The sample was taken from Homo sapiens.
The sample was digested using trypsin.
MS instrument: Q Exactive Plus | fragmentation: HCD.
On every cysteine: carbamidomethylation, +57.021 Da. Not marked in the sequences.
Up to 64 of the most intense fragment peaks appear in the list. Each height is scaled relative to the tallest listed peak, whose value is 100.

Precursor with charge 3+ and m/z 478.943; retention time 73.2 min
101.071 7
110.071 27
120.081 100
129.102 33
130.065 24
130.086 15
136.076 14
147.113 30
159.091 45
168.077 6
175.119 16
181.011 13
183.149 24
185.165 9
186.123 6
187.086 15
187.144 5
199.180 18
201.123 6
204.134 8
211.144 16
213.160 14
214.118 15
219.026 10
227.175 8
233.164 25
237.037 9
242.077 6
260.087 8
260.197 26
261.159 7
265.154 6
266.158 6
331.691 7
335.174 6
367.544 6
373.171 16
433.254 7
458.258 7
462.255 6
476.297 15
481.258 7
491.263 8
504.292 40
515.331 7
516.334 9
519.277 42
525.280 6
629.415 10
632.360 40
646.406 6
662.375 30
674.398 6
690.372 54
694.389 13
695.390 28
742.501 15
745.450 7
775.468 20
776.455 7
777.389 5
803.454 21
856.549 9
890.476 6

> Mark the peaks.
y1-H2O	129.102
y1-NH3	130.086
imm Y	136.076
y1	147.113
imm W	159.091
int. GSD-H2O	242.077
int. GSD	260.087
y2	260.197
int. LGSD	373.171
b3	433.254
y4	462.255
a4	476.297
b4	504.292
y5	519.277
y6	632.360
a5	662.375
b5	690.372
y7	745.450
b6	803.454

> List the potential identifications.
RLYAWLLGSDIK (prob. 99%)

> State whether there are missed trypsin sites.
1 altogether: after R1.

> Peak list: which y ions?
y1, y2, y4, y5, y6 and y7.

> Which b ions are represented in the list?
b3, b4, b5 and b6.

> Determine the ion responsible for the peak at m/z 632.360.
For m/z 632.360, the assignment is y6: the last 6 residues (LGSDIK), charge 1+.